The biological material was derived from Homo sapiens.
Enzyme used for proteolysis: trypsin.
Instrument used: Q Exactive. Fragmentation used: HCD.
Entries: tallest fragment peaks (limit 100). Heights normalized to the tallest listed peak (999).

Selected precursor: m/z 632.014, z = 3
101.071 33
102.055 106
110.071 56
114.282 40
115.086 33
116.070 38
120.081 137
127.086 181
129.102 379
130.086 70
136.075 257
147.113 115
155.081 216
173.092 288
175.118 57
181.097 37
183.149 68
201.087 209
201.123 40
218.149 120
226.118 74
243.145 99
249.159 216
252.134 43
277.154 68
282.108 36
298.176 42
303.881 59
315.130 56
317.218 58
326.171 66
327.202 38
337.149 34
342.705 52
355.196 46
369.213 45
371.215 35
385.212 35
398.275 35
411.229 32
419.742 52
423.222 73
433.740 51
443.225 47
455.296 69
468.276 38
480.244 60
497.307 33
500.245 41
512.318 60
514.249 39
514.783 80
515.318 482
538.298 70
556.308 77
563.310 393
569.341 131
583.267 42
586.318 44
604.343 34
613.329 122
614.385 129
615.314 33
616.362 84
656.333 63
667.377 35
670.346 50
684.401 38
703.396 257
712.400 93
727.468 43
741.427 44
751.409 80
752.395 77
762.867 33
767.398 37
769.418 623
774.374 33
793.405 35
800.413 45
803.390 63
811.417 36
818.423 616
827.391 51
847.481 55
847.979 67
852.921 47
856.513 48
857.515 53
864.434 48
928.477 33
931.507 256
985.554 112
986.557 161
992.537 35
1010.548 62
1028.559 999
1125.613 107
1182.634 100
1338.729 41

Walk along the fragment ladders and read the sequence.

Precursor record: m/z 632.014 | charge 3+ | neutral mass 1893.020 Da.

From a start of water plus a proton (19.018), the y ions read from the C-terminal end:
y1 147.113: +128.095 = K
y2 218.149: +71.036 = A
y3 317.218: +99.069 = V
y5 515.318: +198.100 = a gap, perhaps P + T
y6 616.362: +101.044 = T
y7 703.396: +87.034 = S
y8 818.423: +115.027 = D
y9 931.507: +113.084 = L/I
y10 1028.559: +97.052 = P
y11 1125.613: +97.054 = P
y12 1182.634: +57.021 = G
y ion 1338.729: +156.095 = a gap, perhaps R, or G + V
Difference between MH+ and the last y ion: 555.30 = a gap, left open

Reading from the N-terminal end, the b series starts at a proton (1.007):
b2 201.087: +200.080 = a gap, perhaps A + E
b3 315.130: +114.043 = N
b4 443.225: +128.095 = K
b5 556.308: +113.083 = L/I
b6 613.329: +57.021 = G
b7 712.400: +99.071 = V
b8 769.418: +57.018 = G

From these steps alone: <200.080>NKLGVGPPLDST<198.100>VAK. Mass does not tell L from I, so L stands for either.

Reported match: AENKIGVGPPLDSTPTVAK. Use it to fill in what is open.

The gap of 200.080 is AE, calculated 200.080.
The gap of 198.100 is PT, calculated 198.100.
The peptide's calculated mass is 1893.021 Da.

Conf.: almost certain, 99%
Peaks accounted for:
mz,ion
1028.559,y10
769.418,b8
818.423,y8
515.318,y5
563.310,y11 2+
129.102,y1-H2O
173.092,a2
703.396,y7
931.507,y9
249.159,y5-H2O 2+
155.081,GP internal
201.087,b2
127.086,GP-CO internal
613.329,b6
218.149,y2
147.113,y1
1125.613,y11
102.055,immonium E
1182.634,y12
243.145,NK internal
712.400,b7
616.362,y6
751.409,b8-H2O
514.783,y10 2+
556.308,b5
752.395,b8-NH3
423.222,PPLD internal
130.086,y1-NH3
538.298,b5-H2O
847.979,y17 2+ 13C
326.171,PLD internal
1010.548,y10-H2O
317.218,y3
315.130,b3
847.481,y17 2+
433.740,b9 2+
443.225,b4
800.413,y8-H2O
369.213,PTVA internal
741.427,a8
252.134,GPP internal
298.176,PTV internal
1338.729,y14
201.123,y2-NH3
514.249,PLDST internal
327.202,IGVG internal
684.401,a7
385.212,b8 2+
398.275,KIGV internal
497.307,y5-H2O